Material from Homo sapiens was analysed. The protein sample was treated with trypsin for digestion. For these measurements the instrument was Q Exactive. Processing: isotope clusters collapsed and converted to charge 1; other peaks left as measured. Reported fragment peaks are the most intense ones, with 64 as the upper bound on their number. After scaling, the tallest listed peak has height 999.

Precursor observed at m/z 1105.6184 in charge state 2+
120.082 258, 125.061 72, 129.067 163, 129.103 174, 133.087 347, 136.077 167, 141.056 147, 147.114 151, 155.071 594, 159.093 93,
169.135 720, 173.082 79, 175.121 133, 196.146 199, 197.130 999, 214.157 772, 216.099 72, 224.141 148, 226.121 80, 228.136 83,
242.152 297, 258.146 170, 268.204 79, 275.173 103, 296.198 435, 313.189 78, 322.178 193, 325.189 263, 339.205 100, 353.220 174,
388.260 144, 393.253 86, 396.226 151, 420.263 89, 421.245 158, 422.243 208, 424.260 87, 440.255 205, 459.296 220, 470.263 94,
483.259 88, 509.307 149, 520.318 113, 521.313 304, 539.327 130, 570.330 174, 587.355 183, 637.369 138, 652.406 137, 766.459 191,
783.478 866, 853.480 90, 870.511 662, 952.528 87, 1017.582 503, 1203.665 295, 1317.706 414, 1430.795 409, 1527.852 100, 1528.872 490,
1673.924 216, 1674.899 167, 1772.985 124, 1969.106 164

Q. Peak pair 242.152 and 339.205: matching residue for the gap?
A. A gap of 97.053 fits proline (P), residue mass 97.053.

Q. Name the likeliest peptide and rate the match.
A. QIPVVGSVLNWFSPVQALQK
Posterior probability: 99%

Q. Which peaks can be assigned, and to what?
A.
147.114: y1+
275.173: y2+
388.260: y3+
459.296: y4+
587.355: y5+
783.478: y7+
870.511: y8+
1017.582: y9+
1203.665: y10+
1317.706: y11+
1430.795: y12+
1673.924: y15+
1772.985: y16+
1969.106: y18+
242.152: b2+
339.205: b3+
129.103: y1-H2O+
258.146: y2-NH3+
570.330: y5-NH3+
766.459: y7-NH3+
853.480: y8-NH3+
224.141: b2-H2O+
322.178: b3-NH3+
420.263: b4-H2O+
421.245: b4-NH3+
520.318: b5-NH3+
214.157: a2+
169.135: int. PV-CO
197.130: int. PV
228.136: int. LN
296.198: int. PVV
313.189: int. QAL
325.189: int. PVQ
353.220: int. PVVG
396.226: int. PVQA
440.255: int. PVVGS
539.327: int. PVVGSV
637.369: int. PVQALQ
120.082: immonium F
159.093: immonium W

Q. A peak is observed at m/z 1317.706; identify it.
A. m/z 1317.706 is assigned as y11+, that is, the last 11 residues (NWFSPVQALQK), charge 1+.

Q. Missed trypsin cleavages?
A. Zero missed sites.

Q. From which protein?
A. Pyridoxal-dependent decarboxylase domain-containing protein 1 (PDXDC1, Q6P996), residues 640 to 659.